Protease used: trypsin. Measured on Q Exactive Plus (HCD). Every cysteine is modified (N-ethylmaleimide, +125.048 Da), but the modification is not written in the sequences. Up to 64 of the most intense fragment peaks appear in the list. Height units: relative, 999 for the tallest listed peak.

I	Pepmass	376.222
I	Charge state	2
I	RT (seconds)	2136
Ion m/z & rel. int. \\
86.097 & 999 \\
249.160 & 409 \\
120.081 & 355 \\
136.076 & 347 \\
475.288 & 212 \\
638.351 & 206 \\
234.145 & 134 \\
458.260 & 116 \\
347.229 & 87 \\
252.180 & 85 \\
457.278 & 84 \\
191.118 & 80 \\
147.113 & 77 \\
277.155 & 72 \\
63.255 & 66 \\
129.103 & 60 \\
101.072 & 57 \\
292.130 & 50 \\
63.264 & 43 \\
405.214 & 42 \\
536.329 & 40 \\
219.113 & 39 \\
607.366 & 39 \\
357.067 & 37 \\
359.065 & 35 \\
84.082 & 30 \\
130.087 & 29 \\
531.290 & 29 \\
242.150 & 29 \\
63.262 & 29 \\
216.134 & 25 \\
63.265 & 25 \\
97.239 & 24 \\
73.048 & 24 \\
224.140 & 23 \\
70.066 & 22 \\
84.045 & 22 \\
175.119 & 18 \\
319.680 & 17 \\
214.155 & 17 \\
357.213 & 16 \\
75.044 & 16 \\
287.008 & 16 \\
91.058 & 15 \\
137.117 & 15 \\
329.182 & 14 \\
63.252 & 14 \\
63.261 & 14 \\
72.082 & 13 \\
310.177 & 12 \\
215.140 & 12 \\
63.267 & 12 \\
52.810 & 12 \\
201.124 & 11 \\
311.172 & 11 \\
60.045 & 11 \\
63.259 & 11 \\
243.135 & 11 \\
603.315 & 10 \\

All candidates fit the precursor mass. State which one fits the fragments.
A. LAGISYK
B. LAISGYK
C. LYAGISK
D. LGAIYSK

Select C (LYAGISK). Number of matched b and y ions: 5 for A, 4 for B, 8 for C and 5 for D.

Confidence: very likely
Assigned peaks: {"60.05": "imm. S", "84.08": "imm. K-NH3", "86.10": "imm. L/I", "129.10": "y1-H2O", "130.09": "y1-NH3", "136.08": "imm. Y", "147.11": "y1", "201.12": "int. IS", "216.13": "y2-H2O", "234.15": "y2", "242.15": "int. AGI", "249.16": "a2", "277.16": "b2", "292.13": "int. YAG", "319.68": "y6(2+)", "329.18": "int. AGIS", "347.23": "y3", "405.21": "b4", "457.28": "y5-H2O", "458.26": "y5-NH3", "475.29": "y5", "638.35": "y6"}